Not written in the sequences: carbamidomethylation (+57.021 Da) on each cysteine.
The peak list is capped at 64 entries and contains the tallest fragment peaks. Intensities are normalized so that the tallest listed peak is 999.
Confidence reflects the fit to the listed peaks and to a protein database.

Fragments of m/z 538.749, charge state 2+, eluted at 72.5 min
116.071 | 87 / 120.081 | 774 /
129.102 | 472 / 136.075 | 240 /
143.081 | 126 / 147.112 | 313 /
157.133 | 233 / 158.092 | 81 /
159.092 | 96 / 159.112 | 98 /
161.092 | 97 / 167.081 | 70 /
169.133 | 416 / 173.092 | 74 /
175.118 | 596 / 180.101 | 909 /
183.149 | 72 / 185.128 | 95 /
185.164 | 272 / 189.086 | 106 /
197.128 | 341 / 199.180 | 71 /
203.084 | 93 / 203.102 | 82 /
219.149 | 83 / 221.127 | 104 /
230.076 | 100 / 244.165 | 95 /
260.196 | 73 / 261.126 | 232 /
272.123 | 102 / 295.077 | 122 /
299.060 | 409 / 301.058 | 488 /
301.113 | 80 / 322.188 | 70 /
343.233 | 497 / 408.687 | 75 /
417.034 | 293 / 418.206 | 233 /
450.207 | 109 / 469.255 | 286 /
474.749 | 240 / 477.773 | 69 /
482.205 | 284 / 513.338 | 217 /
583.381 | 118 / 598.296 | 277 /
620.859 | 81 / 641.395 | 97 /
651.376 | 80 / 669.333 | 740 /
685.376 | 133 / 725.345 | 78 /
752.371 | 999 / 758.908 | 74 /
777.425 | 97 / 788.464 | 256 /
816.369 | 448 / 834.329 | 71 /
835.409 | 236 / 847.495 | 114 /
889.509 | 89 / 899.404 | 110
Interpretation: IM[+15.9949]M[+15.9949]AEFFR (0.99)
PTMs: oxidation on M2 and oxidation on M3
Elemental formula: C48H73N11O13S2
Calculated mass: 1075.4831 Da
Share of listed intensity explained: 38%
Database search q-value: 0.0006
Measured neutral mass: 1075.483 Da
Order not shown by the fragments: none
Interpreted peaks: 175.118 [y1] | 322.188 [y2] | 469.255 [y3] | 598.296 [y4] | 669.333 [y5] | 816.369 [y6] | 408.687 [y6(2+)] | 482.205 [y7(2+)] | 261.126 [b2] | 158.092 [y1-NH3] | 752.371 [y6-CH4SO] | 899.404 [y7-CH4SO] | 450.207 [y7-CH4SO(2+)] | 197.128 [b2-CH4SO] | 120.081 [F immonium]

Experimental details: For digestion, trypsin was used. Run on Q Exactive HF.